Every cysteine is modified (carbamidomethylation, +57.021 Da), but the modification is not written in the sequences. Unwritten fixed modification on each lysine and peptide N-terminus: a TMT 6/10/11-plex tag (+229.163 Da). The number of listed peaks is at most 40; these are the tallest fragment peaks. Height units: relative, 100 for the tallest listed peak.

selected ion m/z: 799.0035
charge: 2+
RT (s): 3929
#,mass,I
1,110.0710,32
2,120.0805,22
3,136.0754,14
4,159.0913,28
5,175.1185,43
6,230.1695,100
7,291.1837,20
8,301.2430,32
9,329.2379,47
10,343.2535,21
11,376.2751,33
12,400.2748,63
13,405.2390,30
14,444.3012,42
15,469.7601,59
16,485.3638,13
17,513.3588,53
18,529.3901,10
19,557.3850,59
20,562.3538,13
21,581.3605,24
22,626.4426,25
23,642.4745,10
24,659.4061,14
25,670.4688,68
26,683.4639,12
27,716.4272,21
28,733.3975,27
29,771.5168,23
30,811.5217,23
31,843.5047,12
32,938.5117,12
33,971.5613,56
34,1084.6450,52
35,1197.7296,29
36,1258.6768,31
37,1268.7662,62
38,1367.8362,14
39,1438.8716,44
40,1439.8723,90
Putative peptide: VAIIGAGVSGLAAIR
Est. probability: 0.99
Modifications: only the fixed ones
Molecular formula: C69[13C]4H130N19[15N]O19
Share of listed intensity explained: 45%
Bond coverage: 8 of 14
Taxon: Mus musculus
Peak annotations:
y1: 175.1185
whole tag: 230.1695
a1: 301.2430
b1: 329.2379
b2: 400.2748
a3: 485.3638
b3: 513.3588
b4: 626.4426
b5: 683.4639
b7: 811.5217
y9: 843.5047
y11: 971.5613
y12: 1084.6450
y13: 1197.7296
y14: 1268.7662

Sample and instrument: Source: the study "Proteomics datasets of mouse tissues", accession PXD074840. Sample: Mus musculus. Sample conditions: strain: C57BL/6N; sex: male and female mixed in TMT set. The peptides come from proteins digested with trypsin. Precursors were fragmented using HCD; instrument: Orbitrap Exploris 240.